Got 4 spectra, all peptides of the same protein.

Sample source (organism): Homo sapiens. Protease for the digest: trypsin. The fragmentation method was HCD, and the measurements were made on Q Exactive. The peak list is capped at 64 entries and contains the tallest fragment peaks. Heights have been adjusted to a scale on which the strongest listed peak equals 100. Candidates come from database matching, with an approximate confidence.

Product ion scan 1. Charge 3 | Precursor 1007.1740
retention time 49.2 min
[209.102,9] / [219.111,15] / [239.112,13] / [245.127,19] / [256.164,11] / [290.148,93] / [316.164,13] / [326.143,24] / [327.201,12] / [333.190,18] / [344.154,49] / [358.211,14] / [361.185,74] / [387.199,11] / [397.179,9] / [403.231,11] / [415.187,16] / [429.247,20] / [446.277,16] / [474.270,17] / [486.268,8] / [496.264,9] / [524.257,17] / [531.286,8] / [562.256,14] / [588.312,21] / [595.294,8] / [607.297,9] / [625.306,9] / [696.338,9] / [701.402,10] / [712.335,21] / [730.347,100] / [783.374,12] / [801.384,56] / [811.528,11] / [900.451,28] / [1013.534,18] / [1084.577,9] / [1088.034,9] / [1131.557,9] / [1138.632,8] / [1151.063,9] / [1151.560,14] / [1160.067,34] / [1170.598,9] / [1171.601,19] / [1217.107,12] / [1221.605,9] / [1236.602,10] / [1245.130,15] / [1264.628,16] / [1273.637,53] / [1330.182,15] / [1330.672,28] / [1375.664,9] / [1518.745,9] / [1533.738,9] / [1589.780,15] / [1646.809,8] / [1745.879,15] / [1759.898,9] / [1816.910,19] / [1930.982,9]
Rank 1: AAFALGGLGSGFASNREELSALVAPAFAHTS (confidence 0.99)
Peaks accounted for: {"y3": 344.154, "y4": 415.187, "y5": 562.256, "y7": 730.347, "y8": 801.384, "y9": 900.451, "y10": 1013.534, "y11": 1084.577, "y12": 1171.601, "y21++": 1088.034, "y22++": 1131.557, "y23++": 1160.067, "y25++": 1245.130, "y26++": 1273.637, "y27++": 1330.182, "b3": 290.148, "b4": 361.185, "b5": 474.270, "b6": 531.286, "b7": 588.312, "b8": 701.402, "y3-H2O": 326.143, "y4-H2O": 397.179, "y7-H2O": 712.335, "y8-H2O": 783.374, "y23-H2O++": 1151.063, "y23-NH3++": 1151.560, "y25-NH3++": 1236.602, "y26-H2O++": 1264.628, "b17-NH3": 1589.780, "a4": 333.190, "a5": 446.277, "internal-AH": 209.102, "internal-AF": 219.111, "internal-HT": 239.112, "internal-PAF": 316.164, "internal-APAF": 387.199, "internal-AFAL": 403.231, "internal-PAFAH": 524.257, "internal-PAFAHT": 625.306, "y27++ isotope": 1330.672}

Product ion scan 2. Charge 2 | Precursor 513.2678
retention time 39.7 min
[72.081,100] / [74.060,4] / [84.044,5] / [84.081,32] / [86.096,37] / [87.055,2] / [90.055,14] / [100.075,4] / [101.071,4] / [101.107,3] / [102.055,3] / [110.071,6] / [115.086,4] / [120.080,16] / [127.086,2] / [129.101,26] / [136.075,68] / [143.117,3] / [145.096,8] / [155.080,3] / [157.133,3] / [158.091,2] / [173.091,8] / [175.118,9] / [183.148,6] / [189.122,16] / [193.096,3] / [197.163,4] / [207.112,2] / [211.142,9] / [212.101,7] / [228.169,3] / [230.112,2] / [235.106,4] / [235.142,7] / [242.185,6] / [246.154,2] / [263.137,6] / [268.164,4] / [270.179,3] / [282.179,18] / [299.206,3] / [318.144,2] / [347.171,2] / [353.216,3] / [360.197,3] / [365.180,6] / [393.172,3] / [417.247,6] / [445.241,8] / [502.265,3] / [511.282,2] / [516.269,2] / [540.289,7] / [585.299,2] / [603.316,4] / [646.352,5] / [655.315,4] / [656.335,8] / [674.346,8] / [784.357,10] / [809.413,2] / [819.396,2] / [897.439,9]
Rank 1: ATGYPLAYVA (confidence 0.99)
Peaks accounted for: {"y1": 90.055, "y2": 189.122, "b2": 173.091, "b3": 230.112, "b4": 393.172, "b7": 674.346, "b2-H2O": 155.080, "b3-H2O": 212.101, "b6-H2O": 585.299, "b7-H2O": 656.335, "b8-H2O": 819.396, "a2": 145.096, "a4": 365.180, "a7": 646.352, "internal-PL-CO": 183.148, "internal-AY-CO": 207.112, "internal-PL": 211.142, "internal-AY": 235.106, "internal-YV-CO": 235.142, "internal-YV": 263.137, "internal-PLA": 282.179, "internal-GYP": 318.144, "internal-YPLA": 445.241, "immonium V": 72.081, "immonium T": 74.060, "immonium L/I": 86.096, "immonium Y": 136.075}

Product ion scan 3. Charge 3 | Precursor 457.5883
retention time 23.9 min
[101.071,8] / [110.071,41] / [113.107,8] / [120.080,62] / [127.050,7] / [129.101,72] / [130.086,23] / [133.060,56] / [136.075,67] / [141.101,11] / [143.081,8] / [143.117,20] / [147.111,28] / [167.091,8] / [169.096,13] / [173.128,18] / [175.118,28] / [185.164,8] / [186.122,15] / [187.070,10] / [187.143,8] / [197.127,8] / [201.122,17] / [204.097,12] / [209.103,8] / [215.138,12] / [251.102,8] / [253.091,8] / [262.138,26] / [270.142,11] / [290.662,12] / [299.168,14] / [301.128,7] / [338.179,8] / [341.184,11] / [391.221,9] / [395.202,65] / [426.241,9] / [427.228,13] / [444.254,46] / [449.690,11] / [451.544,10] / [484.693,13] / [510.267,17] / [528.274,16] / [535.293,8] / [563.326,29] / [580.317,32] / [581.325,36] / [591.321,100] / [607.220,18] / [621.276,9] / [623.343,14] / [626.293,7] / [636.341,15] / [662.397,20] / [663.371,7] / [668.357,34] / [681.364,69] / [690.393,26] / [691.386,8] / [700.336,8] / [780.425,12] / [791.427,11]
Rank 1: RLSSFVTK(cam)GYR (confidence 0.90)
Peaks accounted for: {"y1": 175.118, "y2": 338.179, "y3": 395.202, "y4": 580.317, "y4++": 290.662, "y5": 681.364, "y5++": 341.184, "y6": 780.425, "b4": 444.254, "b5": 591.321, "b6": 690.393, "b4-H2O": 426.241, "b4-NH3": 427.228, "a5": 563.326, "a6": 662.397, "internal-LS-CO": 173.128, "internal-LS": 201.122, "immonium F": 120.080, "immonium Y": 136.075}

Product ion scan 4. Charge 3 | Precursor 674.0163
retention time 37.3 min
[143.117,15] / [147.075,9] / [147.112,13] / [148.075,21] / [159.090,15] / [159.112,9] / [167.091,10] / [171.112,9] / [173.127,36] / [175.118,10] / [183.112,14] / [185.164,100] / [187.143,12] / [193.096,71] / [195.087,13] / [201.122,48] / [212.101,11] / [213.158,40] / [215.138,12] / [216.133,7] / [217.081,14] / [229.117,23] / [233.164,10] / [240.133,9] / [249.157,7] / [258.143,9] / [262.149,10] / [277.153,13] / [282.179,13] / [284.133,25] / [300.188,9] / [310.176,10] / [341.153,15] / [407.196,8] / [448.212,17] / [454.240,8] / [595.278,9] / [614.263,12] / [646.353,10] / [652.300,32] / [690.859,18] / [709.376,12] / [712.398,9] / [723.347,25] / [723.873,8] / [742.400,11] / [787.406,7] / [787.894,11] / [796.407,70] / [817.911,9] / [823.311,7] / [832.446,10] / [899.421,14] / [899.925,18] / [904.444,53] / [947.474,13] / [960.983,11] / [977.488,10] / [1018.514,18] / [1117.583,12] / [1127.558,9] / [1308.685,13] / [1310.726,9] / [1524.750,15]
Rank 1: VLSEPNPRPVFGIC(cam)LGHQ (confidence 0.99)
Peaks accounted for: {"y1": 147.075, "y2": 284.133, "y3": 341.153, "y4": 454.240, "y5": 614.263, "y10": 1127.558, "y12++": 690.859, "y14++": 796.407, "y16++": 904.444, "y17++": 960.983, "b2": 213.158, "b3": 300.188, "y14-NH3++": 787.894, "b3-H2O": 282.179, "a2": 185.164}

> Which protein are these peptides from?
Multifunctional protein CAD (CAD, P27708).